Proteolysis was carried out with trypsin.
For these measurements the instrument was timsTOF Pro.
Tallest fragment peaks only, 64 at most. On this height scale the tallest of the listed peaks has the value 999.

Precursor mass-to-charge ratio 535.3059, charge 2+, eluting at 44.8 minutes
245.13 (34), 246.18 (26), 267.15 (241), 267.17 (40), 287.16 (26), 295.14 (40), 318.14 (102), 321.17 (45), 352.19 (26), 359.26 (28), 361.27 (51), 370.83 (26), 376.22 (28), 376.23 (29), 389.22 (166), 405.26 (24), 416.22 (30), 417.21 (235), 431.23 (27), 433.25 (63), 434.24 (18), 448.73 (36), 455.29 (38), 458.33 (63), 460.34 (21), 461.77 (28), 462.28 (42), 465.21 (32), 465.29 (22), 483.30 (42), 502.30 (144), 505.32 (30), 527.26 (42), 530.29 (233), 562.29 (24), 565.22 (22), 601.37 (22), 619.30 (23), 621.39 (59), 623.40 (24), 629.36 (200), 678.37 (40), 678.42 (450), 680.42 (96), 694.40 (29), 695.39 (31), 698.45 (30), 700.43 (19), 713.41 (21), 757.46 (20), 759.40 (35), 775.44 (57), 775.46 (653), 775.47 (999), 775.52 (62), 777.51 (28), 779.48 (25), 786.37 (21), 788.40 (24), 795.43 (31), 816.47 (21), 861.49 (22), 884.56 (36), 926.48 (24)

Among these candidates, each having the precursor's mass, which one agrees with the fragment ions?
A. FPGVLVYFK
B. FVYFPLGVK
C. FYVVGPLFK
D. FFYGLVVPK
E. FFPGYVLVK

E, sequence FFPGYVLVK. b and y ions with a match: 2 for A, 2 for B, 1 for C, 3 for D and 8 for E.

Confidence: secure
Peak labels:
y2: 246.18
a2: 267.15
b2: 295.14
internal-PGY: 318.14
y3: 359.26
internal-YVL: 376.22
internal-PGYV: 417.21
y4: 458.33
y8^2: 461.77
internal-FPGY: 465.21
internal-PGYVL: 530.29
y5: 621.39
internal-PGYVLV: 629.36
y6: 678.42
y7: 775.47